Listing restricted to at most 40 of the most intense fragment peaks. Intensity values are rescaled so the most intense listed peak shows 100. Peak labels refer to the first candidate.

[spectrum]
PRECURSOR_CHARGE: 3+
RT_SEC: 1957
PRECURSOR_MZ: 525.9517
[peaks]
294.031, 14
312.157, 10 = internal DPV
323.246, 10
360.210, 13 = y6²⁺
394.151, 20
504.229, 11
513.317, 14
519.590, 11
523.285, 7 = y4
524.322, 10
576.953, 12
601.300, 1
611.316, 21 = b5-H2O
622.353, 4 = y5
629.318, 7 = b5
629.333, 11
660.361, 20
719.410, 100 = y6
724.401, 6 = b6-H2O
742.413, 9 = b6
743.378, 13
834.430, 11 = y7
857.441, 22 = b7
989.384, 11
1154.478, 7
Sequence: ERIETIDPVQFTK [highly likely]
Molecular formula: C70H114N18O23 | Calculated monoisotopic mass: 1574.8304 Da | Precursor error: +1.8 ppm | Bonds covered: 5 of 12 | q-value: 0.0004 | Protein: 2-oxoglutarate dehydrogenase, mitochondrial (CHLRE_12g537200v5, A0A2K3D581) | Protein positions: 230-242 | Species: Chlamydomonas reinhardtii | Measured neutral mass: 1574.833 Da | Residues whose order the peaks leave open: E1-T5, Q10-K13

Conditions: Species: Chlamydomonas reinhardtii. The study asks how mitochondrial complex I, including the ferredoxin bridge and carbonic anhydrase domain, is assembled in Chlamydomonas reinhardtii, focusing on the assembly factor NDUFAF3. Mitochondria from a strain with C-terminally 3xFLAG-tagged NDUFAF3 were used for anti-FLAG immunoprecipitations, compared with wild-type mitochondria. Protein G immunoprecipitations with or without TYKY antibodies were also run, and interacting proteins were identified by mass spectrometry. Recorded for this sample: material: purified mitochondria; extract: immunoprecipitation eluate. Enzyme used for proteolysis: trypsin. Tandem mass spectra were obtained on Q Exactive.